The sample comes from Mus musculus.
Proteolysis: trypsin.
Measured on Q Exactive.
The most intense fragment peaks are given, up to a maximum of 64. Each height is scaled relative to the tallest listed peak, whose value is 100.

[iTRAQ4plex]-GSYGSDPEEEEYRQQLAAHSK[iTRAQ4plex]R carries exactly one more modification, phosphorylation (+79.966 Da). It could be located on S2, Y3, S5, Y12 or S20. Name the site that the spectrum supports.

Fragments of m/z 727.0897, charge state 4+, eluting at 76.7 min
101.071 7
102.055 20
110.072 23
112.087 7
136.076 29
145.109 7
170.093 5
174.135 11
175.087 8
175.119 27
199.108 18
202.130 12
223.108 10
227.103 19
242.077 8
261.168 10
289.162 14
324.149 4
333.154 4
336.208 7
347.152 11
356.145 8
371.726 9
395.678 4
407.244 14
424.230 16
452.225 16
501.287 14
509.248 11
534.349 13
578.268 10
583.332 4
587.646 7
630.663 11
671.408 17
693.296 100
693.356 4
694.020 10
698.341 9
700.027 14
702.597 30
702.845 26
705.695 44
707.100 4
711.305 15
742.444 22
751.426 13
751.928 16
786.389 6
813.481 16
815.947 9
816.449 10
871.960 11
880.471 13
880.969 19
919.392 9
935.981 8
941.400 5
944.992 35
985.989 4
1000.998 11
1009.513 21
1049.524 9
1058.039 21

S5 bears the modification, and the peptide is [iTRAQ4plex]-GSYGS[Phospho]DPEEEEYRQQLAAHSK[iTRAQ4plex]R. The evidence from b3 at 452.225 and b4 at 509.248 fits S5 and not Y3. Localization to S5 is in line with b2 at 289.162, b3 at 452.225 and b4 at 509.248; localization to S2 is not. Looking at y16+++ at 705.695, y14++ at 944.992 and y16++ at 1058.039, the match is with S5, not with Y12.

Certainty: near certain
Fragment ions: Q immonium 101.071, E immonium 102.055, H immonium 110.072, R-NH3 immonium 112.087, Y immonium 136.076, cleaved tag 145.109, a1 174.135, y1 175.119, int(PE-CO) 199.108, b1 202.130, int(PE) 227.103, a2 261.168, b2 289.162, y4++ 336.208, int(PEE) 356.145, y5++ 371.726, y6++ 407.244, a3 424.230, b3 452.225, y11+++ 501.287, b4 509.248, y3 534.349, b5-H3PO4 578.268, y9-NH3++ 583.332, y4 671.408, b6-H3PO4 693.296, prec-H3PO4++++ 702.597, prec-H3PO4++++ 13C 702.845, y16+++ 705.695, y5 742.444, y11++ 751.426, y11++ 13C 751.928, y6 813.481, y12++ 815.947, y12++ 13C 816.449, y13-NH3++ 871.960, y13++ 880.471, y13++ 13C 880.969, b8-H3PO4 919.392, y14-H2O++ 935.981, b15-H3PO4++ 941.400, y14++ 944.992, y15-NH3++ 1000.998, y15++ 1009.513, y16-NH3++ 1049.524, y16++ 1058.039